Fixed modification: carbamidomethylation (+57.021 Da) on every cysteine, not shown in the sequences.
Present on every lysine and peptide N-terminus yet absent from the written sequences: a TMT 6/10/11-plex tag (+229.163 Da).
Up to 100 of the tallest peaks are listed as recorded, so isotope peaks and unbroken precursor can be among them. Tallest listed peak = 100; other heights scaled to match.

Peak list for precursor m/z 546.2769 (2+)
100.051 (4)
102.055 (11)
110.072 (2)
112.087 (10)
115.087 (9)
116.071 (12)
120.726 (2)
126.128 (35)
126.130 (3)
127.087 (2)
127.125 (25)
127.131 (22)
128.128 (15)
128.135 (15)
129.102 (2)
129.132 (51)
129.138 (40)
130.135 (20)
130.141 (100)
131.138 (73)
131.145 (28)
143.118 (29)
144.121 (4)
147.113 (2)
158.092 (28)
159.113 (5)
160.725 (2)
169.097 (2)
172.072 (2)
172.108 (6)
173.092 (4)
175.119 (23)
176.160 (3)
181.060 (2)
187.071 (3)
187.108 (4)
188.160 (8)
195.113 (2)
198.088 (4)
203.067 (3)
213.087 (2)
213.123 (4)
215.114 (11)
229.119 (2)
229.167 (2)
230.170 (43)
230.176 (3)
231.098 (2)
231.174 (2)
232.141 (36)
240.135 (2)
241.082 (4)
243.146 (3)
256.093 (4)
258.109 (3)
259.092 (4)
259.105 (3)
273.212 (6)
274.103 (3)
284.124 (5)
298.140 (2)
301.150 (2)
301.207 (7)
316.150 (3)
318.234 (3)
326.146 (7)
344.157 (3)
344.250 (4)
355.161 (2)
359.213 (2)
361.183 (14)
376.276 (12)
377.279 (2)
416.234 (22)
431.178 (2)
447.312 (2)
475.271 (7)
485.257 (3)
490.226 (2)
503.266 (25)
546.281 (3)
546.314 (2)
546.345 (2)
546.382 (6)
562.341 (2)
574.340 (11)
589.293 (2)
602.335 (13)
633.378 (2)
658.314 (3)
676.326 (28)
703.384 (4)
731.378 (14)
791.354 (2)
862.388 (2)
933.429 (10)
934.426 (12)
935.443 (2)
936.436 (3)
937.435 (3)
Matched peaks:
y1+: 175.119
y2+: 232.141
y3+: 361.183
y4+: 490.226
y5+: 589.293
y6+: 676.326
y7+: 791.354
b1+: 301.207
b2+: 416.234
b3+: 503.266
b4+: 602.335
b5+: 731.378
y1-NH3+: 158.092
y2-NH3+: 215.114
y3-NH3+: 344.157
y6-H2O+: 658.314
b3-H2O+: 485.257
a1+: 273.212
a3+: 475.271
a4+: 574.340
a5+: 703.384
prec++: 546.281
internal SV-CO: 159.113
internal SV-H2O: 169.097
internal EG: 187.071
internal SV: 187.108
internal DS: 203.067
internal VE: 229.119
internal EE-CO: 231.098
internal EE-H2O: 241.082
internal EE: 259.092
internal SVE-H2O: 298.140
internal SVE: 316.150
internal DSVE: 431.178
immonium E: 102.055
immonium R-NH3: 112.087
whole tag: 230.170
reporter: 126.128
reporter: 126.130
reporter: 127.125
reporter: 127.131
reporter: 128.128
reporter: 128.135
reporter: 129.132
reporter: 129.138
reporter: 130.135
reporter: 130.141
reporter: 131.138
reporter: 131.145
whole tag M+1: 231.174
Call: ADSVEEGR [90%]
Precursor mass error: -6.0 ppm | From protein: Bifunctional lysine-specific demethylase and histidyl-hydroxylase NO66 (NO66, Q7K4H4) | Position in protein: 207-214 | Species: Drosophila melanogaster | Order not shown by the fragments: none

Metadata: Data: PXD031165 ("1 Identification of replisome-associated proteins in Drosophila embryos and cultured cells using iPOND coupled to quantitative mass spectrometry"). The analysed material came from Drosophila melanogaster. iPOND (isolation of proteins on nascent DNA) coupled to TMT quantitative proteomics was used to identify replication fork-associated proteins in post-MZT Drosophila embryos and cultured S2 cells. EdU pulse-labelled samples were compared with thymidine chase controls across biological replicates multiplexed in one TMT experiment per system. Experimental condition: material: whole embryos; time: 3-5 h after egg laying (post-MZT); extract: iPOND streptavidin pull-down of EdU-labelled nascent chromatin; multiplexed conditions: EdU pulse and thymidine chase replicates. Proteins were digested with trypsin. How were the ions fragmented? By HCD.